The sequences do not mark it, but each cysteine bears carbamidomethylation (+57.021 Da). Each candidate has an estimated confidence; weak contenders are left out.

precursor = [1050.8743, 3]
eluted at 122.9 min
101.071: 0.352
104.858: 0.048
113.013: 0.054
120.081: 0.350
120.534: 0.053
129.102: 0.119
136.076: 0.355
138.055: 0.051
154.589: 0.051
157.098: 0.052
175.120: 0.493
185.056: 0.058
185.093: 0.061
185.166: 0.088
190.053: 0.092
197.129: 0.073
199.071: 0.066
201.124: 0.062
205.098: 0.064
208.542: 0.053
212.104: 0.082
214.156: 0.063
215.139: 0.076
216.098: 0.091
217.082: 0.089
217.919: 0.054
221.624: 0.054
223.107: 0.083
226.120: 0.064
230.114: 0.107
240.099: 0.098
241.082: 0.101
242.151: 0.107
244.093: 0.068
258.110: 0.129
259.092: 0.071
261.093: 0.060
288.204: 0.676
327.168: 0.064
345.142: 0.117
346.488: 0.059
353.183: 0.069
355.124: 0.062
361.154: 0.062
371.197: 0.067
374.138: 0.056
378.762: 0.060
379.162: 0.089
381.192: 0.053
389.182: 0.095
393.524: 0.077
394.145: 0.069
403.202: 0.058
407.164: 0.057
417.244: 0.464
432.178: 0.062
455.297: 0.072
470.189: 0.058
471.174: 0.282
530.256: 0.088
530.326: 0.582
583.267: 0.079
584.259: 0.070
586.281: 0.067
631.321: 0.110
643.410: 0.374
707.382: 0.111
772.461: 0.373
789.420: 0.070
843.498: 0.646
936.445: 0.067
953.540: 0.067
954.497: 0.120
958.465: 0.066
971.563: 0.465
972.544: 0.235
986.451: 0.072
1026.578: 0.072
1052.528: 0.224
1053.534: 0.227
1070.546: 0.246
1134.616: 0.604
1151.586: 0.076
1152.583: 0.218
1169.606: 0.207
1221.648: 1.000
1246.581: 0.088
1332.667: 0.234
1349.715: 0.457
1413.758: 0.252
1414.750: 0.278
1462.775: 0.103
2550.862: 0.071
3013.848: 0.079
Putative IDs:
1. QTEELNKQVVSSSEQLQSYQAEIIELR via the M+1 peak [90%]
Chemical formula: C134H221N37O50
Theoretical neutral mass: 3148.5888 Da
Explained intensity: 69%
Cleavages seen: 15 of 26
Residues whose order the peaks leave open: Q1-T2, E3-V9, S11-Q15
Peak annotations: a1 at 101.071; immonium Y at 136.076; y1 at 175.120; internal SE-H2O at 199.071; b2-H2O at 212.104; internal QL-CO at 214.156; internal QS at 216.098; internal SE at 217.082; b2 at 230.114; internal EQ-H2O at 240.099; internal EE-H2O at 241.082; internal QL at 242.151; internal EQ at 258.110; internal EE at 259.092; y2 at 288.204; internal SEQ at 345.142; internal QSY-H2O at 361.154; internal QSY at 379.162; y3 at 417.244; internal KQVV at 455.297; b4-H2O at 470.189; b4-NH3 at 471.174; y4 at 530.326; b5-H2O at 583.267; b5-NH3 at 584.259; y5 at 643.410; y6 at 772.461; y7 at 843.498; y8-H2O at 953.540; y8 at 971.563; b9-H2O at 1052.528; b9-NH3 at 1053.534; b9 at 1070.546; y9 at 1134.616; b10-H2O at 1151.586; b10-NH3 at 1152.583; b10 at 1169.606; y10 at 1221.648; y11-NH3 at 1332.667; y11 at 1349.715; y12 at 1462.775

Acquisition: Sample from Homo sapiens. Centrosomes purified from human material in two independent preparations; proteins analysed by nanoLC-MS/MS on a Q Exactive. Recorded for this sample: material: purified centrosomes; extract: centrosome fraction; method: nanoLC-MS/MS, Q Exactive. Precursors were fragmented using HCD.